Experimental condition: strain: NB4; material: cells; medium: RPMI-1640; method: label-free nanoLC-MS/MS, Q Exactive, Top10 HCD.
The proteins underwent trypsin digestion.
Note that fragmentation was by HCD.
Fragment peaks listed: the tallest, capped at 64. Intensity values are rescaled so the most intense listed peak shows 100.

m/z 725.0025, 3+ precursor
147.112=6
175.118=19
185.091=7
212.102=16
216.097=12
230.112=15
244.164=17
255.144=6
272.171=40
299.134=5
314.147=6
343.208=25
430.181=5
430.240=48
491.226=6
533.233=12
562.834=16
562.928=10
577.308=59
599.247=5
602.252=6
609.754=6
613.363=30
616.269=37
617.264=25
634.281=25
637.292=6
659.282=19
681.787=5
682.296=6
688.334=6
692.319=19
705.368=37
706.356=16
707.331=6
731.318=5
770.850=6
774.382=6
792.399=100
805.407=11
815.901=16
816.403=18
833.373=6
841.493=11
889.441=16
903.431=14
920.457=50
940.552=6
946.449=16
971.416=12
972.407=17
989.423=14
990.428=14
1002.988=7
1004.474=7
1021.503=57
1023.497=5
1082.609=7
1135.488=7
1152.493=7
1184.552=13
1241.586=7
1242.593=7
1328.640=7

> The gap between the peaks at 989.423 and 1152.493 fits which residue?
The gap is 163.070, which matches tyrosine (Y), residue mass 163.063.

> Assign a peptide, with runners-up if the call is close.
PSFSNTPNSGYTQSQFSAPR
Reliability: confident, 99%

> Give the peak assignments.
y1	175.118
y2	272.171
y3	343.208
y4	430.240
y5	577.308
y6	705.368
y7	792.399
y8	920.457
y9	1021.503
y11	1241.586
b2	185.091
b5	533.233
b6	634.281
b10	989.423
b11	1152.493
y2-NH3	255.144
y6-NH3	688.334
y7-H2O	774.382
y8-NH3	903.431
y9-NH3	1004.474
b3-H2O	314.147
b6-H2O	616.269
b10-H2O	971.416
b10-NH3	972.407
internal-PN	212.102
internal-NT	216.097
internal-TQ	230.112
internal-PNS	299.134
internal-QSQF	491.226
b10 13C	990.428
y11 13C	1242.593